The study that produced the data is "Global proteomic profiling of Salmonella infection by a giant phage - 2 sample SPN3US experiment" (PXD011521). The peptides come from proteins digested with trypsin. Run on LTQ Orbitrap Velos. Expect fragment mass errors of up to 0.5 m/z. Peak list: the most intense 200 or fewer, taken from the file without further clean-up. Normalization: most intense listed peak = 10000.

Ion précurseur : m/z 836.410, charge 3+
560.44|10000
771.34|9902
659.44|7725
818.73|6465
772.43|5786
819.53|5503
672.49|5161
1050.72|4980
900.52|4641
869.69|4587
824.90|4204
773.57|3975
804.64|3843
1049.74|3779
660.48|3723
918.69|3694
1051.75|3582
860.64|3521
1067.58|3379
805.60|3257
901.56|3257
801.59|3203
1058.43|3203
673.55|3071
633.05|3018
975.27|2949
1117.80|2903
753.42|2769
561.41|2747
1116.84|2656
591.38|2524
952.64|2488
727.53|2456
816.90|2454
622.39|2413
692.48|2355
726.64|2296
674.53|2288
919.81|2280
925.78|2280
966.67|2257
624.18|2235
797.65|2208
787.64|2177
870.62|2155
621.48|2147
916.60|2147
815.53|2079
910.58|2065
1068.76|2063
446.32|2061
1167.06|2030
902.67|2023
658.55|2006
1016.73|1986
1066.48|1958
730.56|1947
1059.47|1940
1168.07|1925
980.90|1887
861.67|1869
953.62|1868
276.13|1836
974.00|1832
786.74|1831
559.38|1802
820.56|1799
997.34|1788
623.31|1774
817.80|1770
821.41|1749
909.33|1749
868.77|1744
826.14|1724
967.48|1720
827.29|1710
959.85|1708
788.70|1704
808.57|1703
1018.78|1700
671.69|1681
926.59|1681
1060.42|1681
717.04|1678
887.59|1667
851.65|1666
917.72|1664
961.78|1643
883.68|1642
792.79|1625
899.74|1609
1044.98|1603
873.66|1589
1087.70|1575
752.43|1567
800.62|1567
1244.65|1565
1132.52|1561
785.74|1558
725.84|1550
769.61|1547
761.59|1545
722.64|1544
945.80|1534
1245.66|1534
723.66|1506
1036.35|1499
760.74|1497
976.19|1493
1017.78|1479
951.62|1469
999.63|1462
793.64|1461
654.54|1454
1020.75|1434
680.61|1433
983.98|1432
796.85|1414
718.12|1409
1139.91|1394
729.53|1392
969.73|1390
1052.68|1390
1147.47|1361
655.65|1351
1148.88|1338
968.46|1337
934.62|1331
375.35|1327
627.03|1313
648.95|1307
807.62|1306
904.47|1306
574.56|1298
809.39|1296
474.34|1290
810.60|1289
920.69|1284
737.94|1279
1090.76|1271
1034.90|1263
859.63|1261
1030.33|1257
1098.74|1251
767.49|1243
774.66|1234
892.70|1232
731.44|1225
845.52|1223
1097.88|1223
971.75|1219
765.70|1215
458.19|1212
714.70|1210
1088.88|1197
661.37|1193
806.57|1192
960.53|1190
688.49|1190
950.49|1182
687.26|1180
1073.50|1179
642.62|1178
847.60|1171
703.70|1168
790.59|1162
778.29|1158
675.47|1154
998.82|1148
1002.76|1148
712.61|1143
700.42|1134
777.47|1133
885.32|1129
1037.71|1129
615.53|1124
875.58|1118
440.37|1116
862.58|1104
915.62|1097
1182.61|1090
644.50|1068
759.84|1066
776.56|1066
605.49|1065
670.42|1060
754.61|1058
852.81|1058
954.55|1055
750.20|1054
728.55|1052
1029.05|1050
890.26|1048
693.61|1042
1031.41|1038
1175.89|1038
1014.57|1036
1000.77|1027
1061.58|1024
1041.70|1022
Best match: no peptide assigned